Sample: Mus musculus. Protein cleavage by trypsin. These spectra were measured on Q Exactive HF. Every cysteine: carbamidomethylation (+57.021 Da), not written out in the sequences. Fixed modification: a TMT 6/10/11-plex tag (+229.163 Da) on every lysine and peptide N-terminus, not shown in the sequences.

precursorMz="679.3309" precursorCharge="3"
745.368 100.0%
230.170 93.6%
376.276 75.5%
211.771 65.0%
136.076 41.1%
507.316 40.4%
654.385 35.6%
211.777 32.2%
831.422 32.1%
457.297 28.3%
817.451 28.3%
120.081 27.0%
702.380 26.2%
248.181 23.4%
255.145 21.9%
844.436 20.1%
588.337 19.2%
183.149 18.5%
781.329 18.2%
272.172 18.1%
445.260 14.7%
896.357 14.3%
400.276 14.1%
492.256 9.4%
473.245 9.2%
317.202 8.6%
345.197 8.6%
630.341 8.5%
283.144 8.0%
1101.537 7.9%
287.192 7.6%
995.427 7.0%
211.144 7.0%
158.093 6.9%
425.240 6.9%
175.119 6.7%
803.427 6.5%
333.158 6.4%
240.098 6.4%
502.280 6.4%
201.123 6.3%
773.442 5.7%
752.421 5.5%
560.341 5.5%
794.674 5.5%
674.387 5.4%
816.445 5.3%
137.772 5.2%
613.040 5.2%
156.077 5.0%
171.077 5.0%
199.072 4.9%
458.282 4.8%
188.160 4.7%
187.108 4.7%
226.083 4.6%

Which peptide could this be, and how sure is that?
{"GIGMNEPLVDCEGYPR": "secure, 99%"}

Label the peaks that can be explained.
mz,ion
136.076,immonium Y
158.093,y1-17
175.119,y1
230.170,tag ion
255.145,y2-17
272.172,y2
287.192,b1
400.276,b2
425.240,PLVD internal
457.297,b3
492.256,y4
560.341,a4
588.337,b4
674.387,a5
702.380,b5
781.329,y6
803.427,a6
831.422,b6
896.357,y7
995.427,y8

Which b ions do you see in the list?
b1, b2, b3, b4, b5 and b6.

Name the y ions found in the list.
y1, y2, y4, y6, y7 and y8.